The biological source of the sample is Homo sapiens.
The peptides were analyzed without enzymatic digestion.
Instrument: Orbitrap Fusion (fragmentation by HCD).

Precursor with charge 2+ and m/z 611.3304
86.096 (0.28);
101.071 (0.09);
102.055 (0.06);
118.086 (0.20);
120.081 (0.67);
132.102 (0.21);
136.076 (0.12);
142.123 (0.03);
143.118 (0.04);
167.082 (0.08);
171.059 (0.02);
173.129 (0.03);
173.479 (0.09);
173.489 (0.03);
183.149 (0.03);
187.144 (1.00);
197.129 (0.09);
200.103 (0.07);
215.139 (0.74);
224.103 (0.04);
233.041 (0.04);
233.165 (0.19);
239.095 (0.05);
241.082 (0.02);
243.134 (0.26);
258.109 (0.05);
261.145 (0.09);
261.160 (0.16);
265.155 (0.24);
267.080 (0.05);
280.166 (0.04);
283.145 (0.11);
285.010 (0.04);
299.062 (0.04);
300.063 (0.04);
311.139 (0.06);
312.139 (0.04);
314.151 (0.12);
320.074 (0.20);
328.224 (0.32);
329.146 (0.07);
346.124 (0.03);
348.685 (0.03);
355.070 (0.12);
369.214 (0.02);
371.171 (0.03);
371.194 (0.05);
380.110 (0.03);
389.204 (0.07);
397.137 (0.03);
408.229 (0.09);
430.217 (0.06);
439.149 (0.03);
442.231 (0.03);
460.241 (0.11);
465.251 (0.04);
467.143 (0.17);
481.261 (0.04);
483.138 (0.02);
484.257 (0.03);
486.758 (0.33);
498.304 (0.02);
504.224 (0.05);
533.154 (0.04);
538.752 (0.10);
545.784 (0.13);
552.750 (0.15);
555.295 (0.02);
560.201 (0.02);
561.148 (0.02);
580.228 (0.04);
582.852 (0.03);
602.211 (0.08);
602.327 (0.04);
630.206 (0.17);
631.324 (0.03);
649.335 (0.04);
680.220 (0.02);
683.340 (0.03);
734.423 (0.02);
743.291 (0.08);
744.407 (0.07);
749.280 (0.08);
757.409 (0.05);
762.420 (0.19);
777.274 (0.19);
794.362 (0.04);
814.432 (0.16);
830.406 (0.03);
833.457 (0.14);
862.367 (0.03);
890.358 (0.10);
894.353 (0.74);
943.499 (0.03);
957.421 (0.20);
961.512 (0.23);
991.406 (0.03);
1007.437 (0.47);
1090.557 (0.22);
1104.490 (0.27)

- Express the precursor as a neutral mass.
  1220.646 Da. Working: subtract the proton mass 1.00728 from the m/z, then multiply by 2.

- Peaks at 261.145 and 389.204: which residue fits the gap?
  A gap of 128.059 fits glutamine (Q), residue mass 128.059.

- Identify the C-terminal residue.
  It is leucine or isoleucine (L/I).

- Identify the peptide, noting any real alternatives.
  FLFGPSLAQEL (prob. 99%)

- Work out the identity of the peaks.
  {"132.102": "y1 +L", "261.145": "y2 +E", "389.204": "y3 +Q", "460.241": "y4 +A", "757.409": "y7 +PSL", "814.432": "y8 +G", "261.160": "b2 +FL", "408.229": "b3 +F", "465.251": "b4 +G", "649.335": "b6 +PS", "762.420": "b7 +L", "833.457": "b8 +A", "961.512": "b9 +Q", "1090.557": "b10 +E", "243.134": "y2-H2O", "371.194": "y3-H2O", "442.231": "y4-H2O", "631.324": "b6-H2O", "744.407": "b7-H2O", "943.499": "b9-H2O", "233.165": "a2", "734.423": "a7", "602.327": "precursor-H2O²⁺", "329.146": "internal AQE", "369.214": "internal PSLA", "86.096": "imm(L/I)", "101.071": "imm(Q)", "102.055": "imm(E)", "120.081": "imm(F)"}

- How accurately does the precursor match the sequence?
  The calculated m/z equals 611.3293; accordingly, the error equals +1.7 ppm.

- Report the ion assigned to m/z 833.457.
  m/z 833.457: b8, the first 8 residues (FLFGPSLA), charge 1+.

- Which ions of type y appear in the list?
  y1, y2, y3, y4, y7 and y8.